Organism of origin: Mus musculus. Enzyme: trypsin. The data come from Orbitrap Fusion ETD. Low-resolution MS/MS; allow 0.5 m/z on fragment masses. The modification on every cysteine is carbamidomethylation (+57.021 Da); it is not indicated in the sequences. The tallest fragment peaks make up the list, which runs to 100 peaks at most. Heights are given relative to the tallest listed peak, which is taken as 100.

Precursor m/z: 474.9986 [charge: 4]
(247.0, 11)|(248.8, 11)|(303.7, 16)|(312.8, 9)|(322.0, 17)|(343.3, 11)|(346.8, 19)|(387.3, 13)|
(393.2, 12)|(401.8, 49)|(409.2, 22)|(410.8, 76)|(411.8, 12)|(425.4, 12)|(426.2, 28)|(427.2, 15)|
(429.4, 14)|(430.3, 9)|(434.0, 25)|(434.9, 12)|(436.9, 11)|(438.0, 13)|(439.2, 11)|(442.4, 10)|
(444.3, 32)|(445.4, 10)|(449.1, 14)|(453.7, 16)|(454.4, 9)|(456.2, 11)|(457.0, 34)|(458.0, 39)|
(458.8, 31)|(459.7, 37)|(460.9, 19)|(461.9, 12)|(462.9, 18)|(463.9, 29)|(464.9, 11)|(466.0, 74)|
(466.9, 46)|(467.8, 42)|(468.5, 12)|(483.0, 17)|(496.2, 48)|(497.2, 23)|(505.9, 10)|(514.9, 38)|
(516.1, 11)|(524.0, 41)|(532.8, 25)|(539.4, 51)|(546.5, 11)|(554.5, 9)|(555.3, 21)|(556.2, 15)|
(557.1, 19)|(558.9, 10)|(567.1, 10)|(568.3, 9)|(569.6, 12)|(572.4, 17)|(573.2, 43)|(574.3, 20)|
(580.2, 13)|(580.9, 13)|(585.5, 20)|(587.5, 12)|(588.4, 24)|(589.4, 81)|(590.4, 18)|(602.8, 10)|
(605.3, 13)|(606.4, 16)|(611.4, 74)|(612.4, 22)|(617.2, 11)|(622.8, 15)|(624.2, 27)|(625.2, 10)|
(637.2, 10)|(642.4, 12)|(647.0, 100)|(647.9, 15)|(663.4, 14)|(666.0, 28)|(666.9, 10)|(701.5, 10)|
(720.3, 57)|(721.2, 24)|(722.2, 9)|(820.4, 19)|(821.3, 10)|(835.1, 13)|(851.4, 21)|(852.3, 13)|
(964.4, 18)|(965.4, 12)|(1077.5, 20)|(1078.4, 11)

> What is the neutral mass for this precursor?
1895.965 Da, i.e. (m/z − 1.00728) × 4.

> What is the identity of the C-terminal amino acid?
R, that is, arginine.

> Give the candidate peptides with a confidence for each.
1) LAMQEFMILPVGASSFR (prob. 99%)

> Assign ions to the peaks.
589.4 y11(2+), 410.8 y8(2+), 720.3 b6, 539.4 b9(2+), 496.2 y4, 573.2 b5, 524.0 y10(2+), 444.3 b4, 426.2 b4-18 or b7(2+), 666.0 b12(2+), 624.2 y6, 721.2 b6 iso1, 409.2 y3, 851.4 b7, 555.3 b5-18, 574.3 b5 iso1, 1077.5 b9, 820.4 y8, 964.4 b8, 322.0 y2, 852.3 b7 iso1, 965.4 b8 iso1, 1078.4 b9 iso1, 701.5 b13(2+), 445.4 b4 iso1, 625.2 y6 iso1, 567.1 y5, 821.3 y8 iso1

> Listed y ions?
y2, y3, y4, y5, y6, y8, y10 and y11.